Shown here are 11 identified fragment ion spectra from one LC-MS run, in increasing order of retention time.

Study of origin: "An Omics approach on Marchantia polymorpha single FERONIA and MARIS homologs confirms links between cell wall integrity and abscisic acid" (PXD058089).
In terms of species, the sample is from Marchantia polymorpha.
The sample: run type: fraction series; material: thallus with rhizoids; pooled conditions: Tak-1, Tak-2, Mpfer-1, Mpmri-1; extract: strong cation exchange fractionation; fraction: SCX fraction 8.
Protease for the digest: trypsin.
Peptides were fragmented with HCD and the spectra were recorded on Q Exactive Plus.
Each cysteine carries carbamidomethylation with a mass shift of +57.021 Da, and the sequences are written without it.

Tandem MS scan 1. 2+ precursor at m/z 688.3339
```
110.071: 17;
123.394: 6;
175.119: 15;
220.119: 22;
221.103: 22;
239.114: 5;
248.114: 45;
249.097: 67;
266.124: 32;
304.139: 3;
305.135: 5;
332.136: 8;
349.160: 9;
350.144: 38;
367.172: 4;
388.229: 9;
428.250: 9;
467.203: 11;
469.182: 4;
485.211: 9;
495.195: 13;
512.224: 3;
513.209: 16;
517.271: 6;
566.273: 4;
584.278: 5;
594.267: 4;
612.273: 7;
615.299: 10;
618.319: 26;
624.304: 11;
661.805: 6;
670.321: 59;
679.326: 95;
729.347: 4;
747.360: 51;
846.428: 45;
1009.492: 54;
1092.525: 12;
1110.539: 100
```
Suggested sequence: QHTYVETENVR
ID confidence: secure, 99%
Assignments: 110.071 H immonium; 175.119 y1; 221.103 int HT-H2O; 239.114 int HT; 248.114 b2-H2O; 249.097 b2-NH3; 266.124 b2; 349.160 b3-H2O; 350.144 b3-NH3; 367.172 b3; 388.229 y3; 512.224 b4-H2O; 513.209 b4-NH3; 517.271 y4; 612.273 b5-NH3; 615.299 y10-H2O++; 618.319 y5; 624.304 y10++; 679.326 p-H2O++; 729.347 y6-H2O; 747.360 y6; 846.428 y7; 1009.492 y8; 1092.525 y9-H2O; 1110.539 y9

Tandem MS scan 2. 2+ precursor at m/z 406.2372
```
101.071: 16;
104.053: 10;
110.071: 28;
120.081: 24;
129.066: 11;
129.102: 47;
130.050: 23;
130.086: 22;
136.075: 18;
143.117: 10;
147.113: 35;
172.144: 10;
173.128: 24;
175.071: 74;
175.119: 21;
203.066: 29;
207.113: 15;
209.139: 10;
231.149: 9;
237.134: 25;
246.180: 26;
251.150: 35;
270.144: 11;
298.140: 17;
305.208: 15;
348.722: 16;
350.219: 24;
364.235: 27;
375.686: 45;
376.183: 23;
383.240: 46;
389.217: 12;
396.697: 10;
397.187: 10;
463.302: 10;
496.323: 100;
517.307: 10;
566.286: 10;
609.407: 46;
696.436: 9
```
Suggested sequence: DSIIHVK
ID confidence: secure, 99%
Assignments: 110.071 H immonium; 129.102 y1-H2O; 130.086 y1-NH3; 147.113 y1; 175.071 a2; 203.066 b2; 209.139 int HV-CO; 237.134 int HV; 246.180 y2; 251.150 int IH; 298.140 b3-H2O; 305.208 y5++; 348.722 y6++; 350.219 int IHV; 364.235 int IIH; 383.240 y3; 463.302 int IIHV; 496.323 y4; 566.286 b5; 609.407 y5; 696.436 y6

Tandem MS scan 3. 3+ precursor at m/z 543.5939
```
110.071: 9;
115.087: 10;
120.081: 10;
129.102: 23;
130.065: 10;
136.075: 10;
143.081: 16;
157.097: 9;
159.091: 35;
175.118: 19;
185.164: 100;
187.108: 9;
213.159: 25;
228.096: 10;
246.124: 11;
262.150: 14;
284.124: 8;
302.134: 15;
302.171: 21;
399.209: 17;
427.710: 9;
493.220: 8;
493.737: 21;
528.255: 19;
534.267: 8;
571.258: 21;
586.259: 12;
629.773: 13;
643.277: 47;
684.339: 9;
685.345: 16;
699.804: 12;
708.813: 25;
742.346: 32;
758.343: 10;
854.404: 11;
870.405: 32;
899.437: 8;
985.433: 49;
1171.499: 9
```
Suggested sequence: IVGTSWDQVDEHSR
ID confidence: secure, 99%
Assignments: 110.071 H immonium; 129.102 int VG-CO; 157.097 int VG; 159.091 W immonium; 175.118 y1; 185.164 a2; 213.159 b2; 262.150 y2; 399.209 y3; 493.220 y8++; 528.255 y4; 586.259 y9++; 629.773 y10++; 643.277 y5; 699.804 y12-H2O++; 708.813 y12++; 742.346 y6; 758.343 y13++; 870.405 y7; 985.433 y8; 1171.499 y9

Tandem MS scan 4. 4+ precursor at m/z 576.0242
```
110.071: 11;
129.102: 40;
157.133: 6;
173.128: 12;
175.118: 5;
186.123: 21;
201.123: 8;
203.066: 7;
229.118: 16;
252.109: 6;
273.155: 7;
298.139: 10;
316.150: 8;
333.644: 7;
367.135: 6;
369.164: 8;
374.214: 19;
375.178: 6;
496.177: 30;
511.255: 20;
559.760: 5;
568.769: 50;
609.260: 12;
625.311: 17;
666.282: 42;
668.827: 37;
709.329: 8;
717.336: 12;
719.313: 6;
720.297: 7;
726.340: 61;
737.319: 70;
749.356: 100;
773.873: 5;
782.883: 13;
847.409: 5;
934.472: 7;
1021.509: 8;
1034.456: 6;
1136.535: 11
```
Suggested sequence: HNDELGALDSIDSGKPYDQAR
ID confidence: secure, 99%
Assignments: 110.071 H immonium; 173.128 int SI-CO; 175.118 y1; 186.123 int GK; 201.123 int SI; 203.066 int DS; 229.118 int LD; 252.109 b2; 273.155 int SGK; 298.139 int LDS-H2O; 316.150 int LDS; 333.644 b6++; 367.135 b3; 369.164 b7++; 374.214 y3; 375.178 y6++; 496.177 b4; 511.255 y9++; 559.760 y10-H2O++; 568.769 y10++; 609.260 b5; 625.311 y11++; 666.282 b6; 668.827 y12++; 709.329 a7; 717.336 y13-H2O++; 719.313 b7-H2O; 720.297 b7-NH3; 726.340 y13++; 737.319 b7; 749.356 y6; 773.873 y14-H2O++; 782.883 y14++; 934.472 y8; 1021.509 y9; 1034.456 b10-H2O; 1136.535 y10

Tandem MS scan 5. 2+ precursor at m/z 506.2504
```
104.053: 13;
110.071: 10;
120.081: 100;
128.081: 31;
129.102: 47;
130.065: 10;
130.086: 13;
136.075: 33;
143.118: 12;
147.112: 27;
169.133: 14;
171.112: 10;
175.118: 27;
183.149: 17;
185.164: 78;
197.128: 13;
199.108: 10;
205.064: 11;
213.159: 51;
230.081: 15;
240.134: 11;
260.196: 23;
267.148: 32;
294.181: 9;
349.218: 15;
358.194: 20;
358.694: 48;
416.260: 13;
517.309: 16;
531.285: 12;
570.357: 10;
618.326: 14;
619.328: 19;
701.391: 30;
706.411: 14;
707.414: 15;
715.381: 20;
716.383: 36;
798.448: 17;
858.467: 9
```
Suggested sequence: YM(ox)GIDALGR
ID confidence: probable, 90%
Assignments: 104.053 M immonium; 136.075 Y immonium; 175.118 y1; 416.260 y4; 531.285 y5; 701.391 y7

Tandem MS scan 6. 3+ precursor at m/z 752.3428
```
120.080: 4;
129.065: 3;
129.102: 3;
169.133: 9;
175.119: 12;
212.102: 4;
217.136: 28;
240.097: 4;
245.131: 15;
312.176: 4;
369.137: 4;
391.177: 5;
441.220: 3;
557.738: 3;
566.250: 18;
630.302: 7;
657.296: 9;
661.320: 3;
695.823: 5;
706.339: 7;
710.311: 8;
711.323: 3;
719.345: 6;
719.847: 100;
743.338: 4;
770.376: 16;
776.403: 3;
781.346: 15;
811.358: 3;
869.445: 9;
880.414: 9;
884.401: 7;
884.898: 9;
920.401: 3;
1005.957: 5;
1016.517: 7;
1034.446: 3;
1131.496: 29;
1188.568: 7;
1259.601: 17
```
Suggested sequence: MLPPGSADANAVPNSGDYHWR
ID confidence: probable, 90%
Assignments: 175.119 y1; 217.136 a2; 245.131 b2; 557.738 y9-NH3++; 566.250 y9++; 661.320 y4; 920.401 y7; 1005.957 y19++; 1034.446 y8; 1131.496 y9

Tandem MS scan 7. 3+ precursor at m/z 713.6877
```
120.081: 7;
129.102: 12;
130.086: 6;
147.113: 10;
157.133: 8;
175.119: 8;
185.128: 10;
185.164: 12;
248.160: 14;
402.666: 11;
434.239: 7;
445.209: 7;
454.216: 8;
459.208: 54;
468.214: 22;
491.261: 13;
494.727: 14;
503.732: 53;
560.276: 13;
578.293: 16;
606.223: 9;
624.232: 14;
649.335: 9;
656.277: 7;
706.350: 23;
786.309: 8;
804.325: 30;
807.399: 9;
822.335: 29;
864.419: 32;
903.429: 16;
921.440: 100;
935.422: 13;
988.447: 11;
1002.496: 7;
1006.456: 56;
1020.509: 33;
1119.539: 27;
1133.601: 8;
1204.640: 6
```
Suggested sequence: EHAGNDPTIALVGGTGASGWTK
ID confidence: secure, 99%
Assignments: 129.102 y1-H2O; 130.086 y1-NH3; 147.113 y1; 157.133 int IA-CO; 185.128 int IA; 248.160 y2; 402.666 b8-H2O++; 434.239 y3; 459.208 b9-H2O++; 468.214 b9++; 491.261 y4; 494.727 b10-H2O++; 503.732 b10++; 560.276 b11++; 578.293 y5; 606.223 b6-H2O; 624.232 b6; 649.335 y6; 706.350 y7; 804.325 b8-H2O; 807.399 y8; 822.335 b8; 864.419 y9; 903.429 y10-H2O; 921.440 y10; 935.422 b9; 988.447 b10-H2O; 1002.496 y11-H2O; 1006.456 b10; 1020.509 y11; 1119.539 b11; 1133.601 y12; 1204.640 y13

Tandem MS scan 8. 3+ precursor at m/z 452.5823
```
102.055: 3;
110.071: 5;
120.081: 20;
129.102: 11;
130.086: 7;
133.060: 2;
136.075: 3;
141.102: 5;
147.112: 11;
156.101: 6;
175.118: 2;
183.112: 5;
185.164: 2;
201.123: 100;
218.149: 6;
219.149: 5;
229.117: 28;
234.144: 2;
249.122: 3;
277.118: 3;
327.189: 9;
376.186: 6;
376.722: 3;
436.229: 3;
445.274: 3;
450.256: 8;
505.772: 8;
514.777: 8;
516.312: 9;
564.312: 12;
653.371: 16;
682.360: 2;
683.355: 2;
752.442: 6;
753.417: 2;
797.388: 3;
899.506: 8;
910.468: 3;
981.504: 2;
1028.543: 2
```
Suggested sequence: DIVEFVHANIAK
ID confidence: secure, 99%
Assignments: 102.055 E immonium; 110.071 H immonium; 120.081 F immonium; 129.102 y1-H2O; 130.086 y1-NH3; 147.112 y1; 201.123 a2; 218.149 y2; 229.117 b2; 249.122 int EF-CO; 277.118 int EF; 327.189 y6++; 376.186 int VEF; 376.722 y7++; 436.229 int HANI; 445.274 y4; 450.256 y8++; 505.772 y9-H2O++; 514.777 y9++; 516.312 y5; 564.312 y10++; 653.371 y6; 752.442 y7; 899.506 y8; 1028.543 y9

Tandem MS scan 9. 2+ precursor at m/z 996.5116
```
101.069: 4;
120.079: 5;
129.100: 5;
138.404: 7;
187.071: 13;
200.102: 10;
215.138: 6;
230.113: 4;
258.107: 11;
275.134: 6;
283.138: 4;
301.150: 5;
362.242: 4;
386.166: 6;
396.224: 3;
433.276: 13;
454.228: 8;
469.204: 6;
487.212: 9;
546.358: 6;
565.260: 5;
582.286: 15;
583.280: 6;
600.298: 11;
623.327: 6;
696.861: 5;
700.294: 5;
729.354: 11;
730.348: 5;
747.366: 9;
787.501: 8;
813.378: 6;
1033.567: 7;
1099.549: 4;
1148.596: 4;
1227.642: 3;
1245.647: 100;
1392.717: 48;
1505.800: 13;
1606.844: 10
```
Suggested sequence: GEAQTLFPDMDQLIASKK
ID confidence: secure, 99%
Assignments: 101.069 Q immonium; 120.079 F immonium; 187.071 b2; 200.102 int AQ; 215.138 int TL; 230.113 a3; 258.107 b3; 283.138 int AQT-H2O; 301.150 int AQT; 362.242 y3; 386.166 b4; 433.276 y4; 469.204 b5-H2O; 487.212 b5; 546.358 y5; 582.286 b6-H2O; 600.298 b6; 623.327 y11++; 696.861 y12++; 700.294 int PDMDQL; 729.354 b7-H2O; 747.366 b7; 787.501 y7; 1033.567 y9; 1148.596 y10; 1227.642 y11-H2O; 1245.647 y11; 1392.717 y12; 1505.800 y13; 1606.844 y14

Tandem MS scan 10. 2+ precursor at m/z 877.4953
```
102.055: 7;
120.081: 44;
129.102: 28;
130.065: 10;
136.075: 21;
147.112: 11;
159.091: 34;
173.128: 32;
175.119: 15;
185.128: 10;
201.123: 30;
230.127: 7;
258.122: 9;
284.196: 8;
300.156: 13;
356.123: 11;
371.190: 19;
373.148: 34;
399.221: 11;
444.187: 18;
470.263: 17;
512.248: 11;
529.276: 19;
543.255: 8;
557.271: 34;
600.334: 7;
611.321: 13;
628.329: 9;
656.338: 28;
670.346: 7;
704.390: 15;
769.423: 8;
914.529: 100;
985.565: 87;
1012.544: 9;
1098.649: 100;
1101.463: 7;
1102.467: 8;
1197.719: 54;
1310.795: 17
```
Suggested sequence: WADALVIAPISANTLAK
ID confidence: secure, 99%
Assignments: 129.102 y1-H2O; 147.112 y1; 159.091 W immonium; 185.128 int AL; 201.123 y2-NH3; 230.127 a2; 258.122 b2; 284.196 int ALV; 300.156 int DAL; 371.190 int ADAL; 373.148 b3; 399.221 int DALV; 444.187 b4; 529.276 a5; 557.271 b5; 600.334 y6-NH3; 656.338 b6; 704.390 y7; 769.423 b7; 914.529 y9; 985.565 y10; 1098.649 y11; 1197.719 y12; 1310.795 y13

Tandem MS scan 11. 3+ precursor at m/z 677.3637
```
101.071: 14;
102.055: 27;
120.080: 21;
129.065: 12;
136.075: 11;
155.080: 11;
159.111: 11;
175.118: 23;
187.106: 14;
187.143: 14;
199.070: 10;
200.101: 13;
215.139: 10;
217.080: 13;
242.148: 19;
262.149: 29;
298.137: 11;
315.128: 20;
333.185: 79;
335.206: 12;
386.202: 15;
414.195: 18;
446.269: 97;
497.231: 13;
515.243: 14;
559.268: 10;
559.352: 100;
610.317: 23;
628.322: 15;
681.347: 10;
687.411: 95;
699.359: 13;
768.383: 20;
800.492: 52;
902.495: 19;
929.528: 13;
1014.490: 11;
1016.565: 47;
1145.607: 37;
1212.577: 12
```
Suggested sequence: AGADVTIASVESELQILASR
ID confidence: secure, 99%
Assignments: 101.071 a2; 102.055 E immonium; 129.065 b2; 159.111 int SV-CO; 175.118 y1; 187.106 int SV; 187.143 int TI-CO; 199.070 int ES-H2O; 200.101 b3; 215.139 int TI; 217.080 int ES; 242.148 int LQ; 262.149 y2; 315.128 b4; 333.185 y3; 335.206 y6-H2O++; 386.202 a5; 414.195 b5; 446.269 y4; 497.231 b6-H2O; 515.243 b6; 559.352 y5; 610.317 b7-H2O; 628.322 b7; 681.347 b8-H2O; 687.411 y6; 699.359 b8; 768.383 b9-H2O; 800.492 y7; 929.528 y8; 1016.565 y9; 1145.607 y10